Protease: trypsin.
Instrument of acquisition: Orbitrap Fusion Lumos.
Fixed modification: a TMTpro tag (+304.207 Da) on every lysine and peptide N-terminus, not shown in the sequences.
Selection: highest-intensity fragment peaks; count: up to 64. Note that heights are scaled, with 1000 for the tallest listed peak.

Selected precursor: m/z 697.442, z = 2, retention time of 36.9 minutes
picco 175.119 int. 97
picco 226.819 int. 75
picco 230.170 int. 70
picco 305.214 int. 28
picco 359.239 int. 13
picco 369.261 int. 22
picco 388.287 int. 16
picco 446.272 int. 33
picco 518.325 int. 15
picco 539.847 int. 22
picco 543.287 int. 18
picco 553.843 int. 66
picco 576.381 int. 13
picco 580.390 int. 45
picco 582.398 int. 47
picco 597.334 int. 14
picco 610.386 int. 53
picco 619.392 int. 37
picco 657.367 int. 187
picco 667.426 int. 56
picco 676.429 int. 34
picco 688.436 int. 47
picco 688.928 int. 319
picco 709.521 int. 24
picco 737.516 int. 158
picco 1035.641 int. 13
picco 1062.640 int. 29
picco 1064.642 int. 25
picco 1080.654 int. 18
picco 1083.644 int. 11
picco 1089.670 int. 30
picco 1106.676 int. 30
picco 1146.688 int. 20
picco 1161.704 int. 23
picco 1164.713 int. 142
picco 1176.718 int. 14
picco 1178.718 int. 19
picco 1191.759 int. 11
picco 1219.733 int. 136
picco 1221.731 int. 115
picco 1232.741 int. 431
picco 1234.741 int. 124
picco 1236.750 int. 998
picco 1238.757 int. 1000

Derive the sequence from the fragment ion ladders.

Since the precursor at m/z 697.442 has charge 2+, its neutral mass is 1392.869 Da.

Beginning at water plus a proton (19.018), read the y ions from the C-terminus:
y1 175.119: +156.101 = R
y3 359.239: +184.120 = perhaps A + L/I (order unknown)
y4 446.272: +87.033 = S
y6 657.367: +211.095 = perhaps N + P (order unknown)
From the last y ion up to MH+: 736.51 = K(+304.21) with the terminal +304.21

From the N-terminus, the b series, with one proton (1.007) as its origin:
b1 737.516: +736.509 = K(+304.21) with the terminal +304.21
b ion 1035.641: +298.125 = an unread stretch
b ion 1106.676: +71.035 = A
From the final b ion to the whole peptide (MH+ minus water): 269.19 = perhaps L/I + R (order unknown)

The complement of y 175.119 lies 113.09 from b 1106.676: L/I

Together the steps give K[211.095 Da]SALR, with each open stretch written as its mass. Any L could be I.

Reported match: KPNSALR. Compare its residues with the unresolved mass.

211.095: PN, 211.096 by calculation
Whole peptide: calculated 1392.870 Da, measured 1392.869.

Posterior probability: 95%
Ion assignments: 175.119 = y1; 305.214 = cleaved tag; 359.239 = y3; 446.272 = y4; 518.325 = b4(2+); 543.287 = y5-17; 553.843 = b5(2+); 610.386 = b6(2+); 657.367 = y6; 688.436 = precursor-18(2+); 688.928 = precursor-17(2+); 709.521 = a1; 737.516 = b1; 1035.641 = b4; 1106.676 = b5